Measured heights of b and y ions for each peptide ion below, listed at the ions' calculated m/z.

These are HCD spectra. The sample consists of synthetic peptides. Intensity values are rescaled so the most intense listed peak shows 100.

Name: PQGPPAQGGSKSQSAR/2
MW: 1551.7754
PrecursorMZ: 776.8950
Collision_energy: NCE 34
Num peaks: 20
175.12 8 y1
226.12 24 b2
283.14 16 b3
333.19 7 y3
503.26 7 y10(2+)
548.28 14 b6
587.30 14 y12(2+)
635.83 100 y13(2+)
664.34 54 y14(2+)
676.34 4 b7
728.37 8 y15(2+)
733.36 17 b8
820.43 5 y8
877.45 43 y9
1005.51 27 b11
1076.54 10 y11
1173.60 56 y12
1270.65 19 y13
1327.67 52 y14
1455.73 5 y15

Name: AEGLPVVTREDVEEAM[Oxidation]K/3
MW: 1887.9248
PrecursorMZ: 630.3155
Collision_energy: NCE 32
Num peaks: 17
147.11 7 y1
201.09 40 b2
258.11 73 b3
294.15 9 y2
365.19 7 y3
371.19 7 b4
494.23 5 y4
612.28 3 y10(2+)
623.27 3 y5
661.82 11 y11(2+)
711.35 7 y12(2+)
722.34 3 y6
759.88 100 y13(2+)
816.42 1 y14(2+)
844.93 22 y15(2+)
909.45 1 y16(2+)
1395.71 2 b13

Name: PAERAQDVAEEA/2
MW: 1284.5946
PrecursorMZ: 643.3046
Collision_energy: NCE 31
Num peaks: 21
169.10 8 b2
219.10 24 y2
298.14 3 b3
327.17 6 b6(2+)
348.14 9 y3
384.69 100 b7(2+)
419.18 5 y4
434.22 75 b8(2+)
454.24 6 b4
469.74 60 b9(2+)
525.28 7 b5
534.26 62 b10(2+)
598.78 23 b11(2+)
653.34 17 b6
768.36 83 b7
867.43 79 b8
938.47 95 b9
1067.51 86 b10
1117.51 5 y10
1188.55 5 y11
1196.55 2 b11

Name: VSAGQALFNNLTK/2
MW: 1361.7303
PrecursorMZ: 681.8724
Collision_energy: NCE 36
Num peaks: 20
147.11 19 y1
187.11 37 b2
248.16 37 y2
258.14 5 b3
315.17 11 b4
361.24 19 y3
443.22 12 b5
475.29 30 y4
514.26 6 b6
589.33 54 y5
627.35 2 b7
736.40 100 y6
774.41 3 b8
849.48 75 y7
920.52 84 y8
1048.58 6 y9
1105.60 31 y10
1115.58 1 b11
1176.64 14 y11
1263.67 10 y12

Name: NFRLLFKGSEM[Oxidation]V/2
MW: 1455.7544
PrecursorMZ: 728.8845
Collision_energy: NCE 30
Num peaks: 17
118.09 10 y1
265.12 60 y2
418.22 28 b3
488.79 15 b8(2+)
531.30 13 b4
538.22 15 y5
596.83 45 b10(2+)
598.33 21 y10(2+)
644.39 60 b5
666.31 23 y6
670.34 37 b11(2+)
791.46 77 b6
813.38 28 y7
919.55 100 b7
926.47 17 y8
976.57 25 b8
1192.65 34 b10

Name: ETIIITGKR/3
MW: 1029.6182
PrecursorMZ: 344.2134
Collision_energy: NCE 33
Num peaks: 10
175.12 24 y1
231.10 1 b2
231.15 6 y4(2+)
287.69 10 y5(2+)
303.21 2 y2
344.23 6 y6(2+)
360.24 22 y3
461.28 100 y4
574.37 53 y5
687.45 13 y6

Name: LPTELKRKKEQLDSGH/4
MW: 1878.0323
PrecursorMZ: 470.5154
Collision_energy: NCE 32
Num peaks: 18
156.08 14 y1
211.14 2 b2
213.10 2 y2
300.13 7 y3
415.16 5 y4
451.27 2 b11(3+)
480.28 3 y12(3+)
523.29 5 y13(3+)
528.24 2 y5
556.97 45 y14(3+)
575.33 4 b15(3+)
589.32 100 y15(3+)
599.32 5 y10(2+)
663.37 2 y11(2+)
676.41 2 b11(2+)
719.91 3 y12(2+)
784.43 6 y13(2+)
834.96 8 y14(2+)

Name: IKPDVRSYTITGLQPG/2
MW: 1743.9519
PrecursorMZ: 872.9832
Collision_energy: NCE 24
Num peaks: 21
173.09 25 y2
242.19 9 b2
301.15 5 y3
454.27 2 b4
572.30 5 y6
637.86 1 b11(2+)
666.37 14 b12(2+)
709.44 2 b6
722.91 13 b13(2+)
752.39 7 y14(2+)
786.94 100 b14(2+)
816.44 2 y15(2+)
835.47 3 b15(2+)
959.53 1 b8
1060.58 1 b9
1173.66 6 b10
1274.71 3 b11
1291.70 3 y12
1444.82 11 b13
1503.78 12 y14
1572.87 15 b14

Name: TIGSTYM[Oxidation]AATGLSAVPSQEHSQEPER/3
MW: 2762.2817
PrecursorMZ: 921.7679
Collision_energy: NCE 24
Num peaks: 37
175.12 9 y1
215.14 34 b2
272.16 11 b3
359.19 9 b4
401.21 9 y3
530.26 4 y4
623.30 2 b6
662.30 100 y11(2+)
711.83 13 y12(2+)
745.35 6 y6
747.35 9 y13(2+)
770.34 2 b7
790.87 28 y14(2+)
841.38 4 b8
847.41 11 y15(2+)
875.92 38 y16(2+)
882.41 9 y7
912.41 6 b9
926.45 49 y17(2+)
961.96 45 y18(2+)
997.48 38 y19(2+)
1009.98 4 b20(2+)
1011.45 6 y8
1013.46 4 b10
1053.49 4 b21(2+)
1071.00 38 y20(2+)
1152.53 28 y21(2+)
1183.57 4 b12
1203.06 21 y22(2+)
1226.54 4 y10
1246.57 6 y23(2+)
1275.08 70 y24(2+)
1323.59 74 y11
1422.66 9 y12
1440.70 6 b15
1493.70 4 y13
1580.73 4 y14

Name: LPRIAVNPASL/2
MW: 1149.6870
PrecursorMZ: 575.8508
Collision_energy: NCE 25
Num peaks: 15
132.10 3 y1
219.13 35 y2
382.74 21 b7(2+)
387.22 38 y4
431.27 60 b8(2+)
466.79 62 b9(2+)
480.33 1 b4
510.30 48 b10(2+)
519.31 2 y10(2+)
551.37 3 b5
650.43 17 b6
764.48 100 b7
932.57 49 b9
1019.60 6 b10
1037.61 2 y10

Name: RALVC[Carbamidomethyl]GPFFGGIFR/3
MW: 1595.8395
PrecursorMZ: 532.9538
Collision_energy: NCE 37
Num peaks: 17
175.12 20 y1
218.14 4 y3(2+)
322.19 6 y2
329.18 3 b6(2+)
341.23 21 b3
435.27 3 y3
440.30 24 b4
492.29 18 y4
549.31 90 y5
600.33 11 b5
657.35 100 b6
696.38 67 y6
843.45 26 y7
901.47 21 b8
940.50 8 y8
997.53 7 y9
1157.56 1 y10

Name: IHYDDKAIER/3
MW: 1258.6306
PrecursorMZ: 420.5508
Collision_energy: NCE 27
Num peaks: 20
175.12 16 y1
244.65 7 y4(2+)
251.15 60 b2
304.16 25 y2
308.69 16 y5(2+)
366.21 62 y6(2+)
414.21 8 b3
417.25 58 y3
422.20 10 b7(2+)
423.72 14 y7(2+)
488.28 93 y4
505.25 100 y8(2+)
529.24 24 b4
573.78 84 y9(2+)
616.38 8 y5
644.27 11 b5
731.40 7 y6
772.36 5 b6
846.43 13 y7
1009.49 5 y8